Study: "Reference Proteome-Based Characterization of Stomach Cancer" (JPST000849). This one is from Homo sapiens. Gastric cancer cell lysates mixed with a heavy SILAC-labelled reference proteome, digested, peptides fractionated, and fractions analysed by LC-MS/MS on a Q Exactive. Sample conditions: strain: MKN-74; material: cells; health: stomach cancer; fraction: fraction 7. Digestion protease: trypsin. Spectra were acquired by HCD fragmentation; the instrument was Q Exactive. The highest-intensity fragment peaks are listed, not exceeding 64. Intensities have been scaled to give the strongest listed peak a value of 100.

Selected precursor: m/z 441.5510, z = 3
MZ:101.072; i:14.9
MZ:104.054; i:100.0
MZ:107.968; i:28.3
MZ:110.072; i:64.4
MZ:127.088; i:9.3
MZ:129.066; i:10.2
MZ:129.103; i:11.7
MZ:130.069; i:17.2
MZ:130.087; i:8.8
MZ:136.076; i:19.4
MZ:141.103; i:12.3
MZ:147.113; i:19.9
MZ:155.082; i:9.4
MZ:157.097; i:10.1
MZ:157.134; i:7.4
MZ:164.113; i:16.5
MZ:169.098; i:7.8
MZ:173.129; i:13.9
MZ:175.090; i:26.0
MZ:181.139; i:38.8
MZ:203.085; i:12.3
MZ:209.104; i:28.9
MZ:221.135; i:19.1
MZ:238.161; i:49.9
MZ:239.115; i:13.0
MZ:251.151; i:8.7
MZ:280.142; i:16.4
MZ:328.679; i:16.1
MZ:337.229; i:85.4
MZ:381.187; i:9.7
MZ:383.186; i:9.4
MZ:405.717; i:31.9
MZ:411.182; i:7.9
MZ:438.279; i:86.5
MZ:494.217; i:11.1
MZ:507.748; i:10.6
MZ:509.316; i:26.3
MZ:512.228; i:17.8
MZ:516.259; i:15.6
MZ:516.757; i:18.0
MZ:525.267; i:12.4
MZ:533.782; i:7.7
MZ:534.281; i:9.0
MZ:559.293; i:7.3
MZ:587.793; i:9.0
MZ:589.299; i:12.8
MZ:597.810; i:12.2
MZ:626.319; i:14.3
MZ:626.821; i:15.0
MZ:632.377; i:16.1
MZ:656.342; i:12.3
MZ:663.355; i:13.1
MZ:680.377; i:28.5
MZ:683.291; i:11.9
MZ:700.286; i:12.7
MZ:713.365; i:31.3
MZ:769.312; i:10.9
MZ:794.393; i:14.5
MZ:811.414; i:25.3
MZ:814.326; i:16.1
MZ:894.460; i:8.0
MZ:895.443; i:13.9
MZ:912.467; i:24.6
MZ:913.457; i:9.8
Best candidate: MAAHTMGNATVGR(+6.02)
Reliability: almost certain
Molecular formula: C46[13C]6H89N19O17S2 | Calculated monoisotopic mass: 1321.6327 Da | Matched intensity: 68% | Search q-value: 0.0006 | Organism: Homo sapiens
What each peak is:
104.054 → immonium M
110.072 → immonium H
129.103 → internal-VG-CO
157.097 → internal-VG
164.113 → y(1)-NH3+
175.090 → a(2)+
181.139 → y(1)+
203.085 → b(2)+
209.104 → internal-AH
221.135 → y(2)-NH3+
238.161 → y(2)+
239.115 → internal-HT
280.142 → internal-AAH
337.229 → y(3)+
381.187 → internal-AAHT
383.186 → a(4)+
411.182 → b(4)+
438.279 → y(4)+
494.217 → b(5)-H2O+
509.316 → y(5)+
512.228 → b(5)+
516.259 → y(10)-H2O++
516.757 → y(10)-NH3++
525.267 → y(10)++
587.793 → y(12)-NH3++
663.355 → y(7)-NH3+
680.377 → y(7)+
700.286 → b(7)+
794.393 → y(8)-NH3+
811.414 → y(8)+
814.326 → b(8)+
894.460 → y(9)-H2O+
895.443 → y(9)-NH3+
912.467 → y(9)+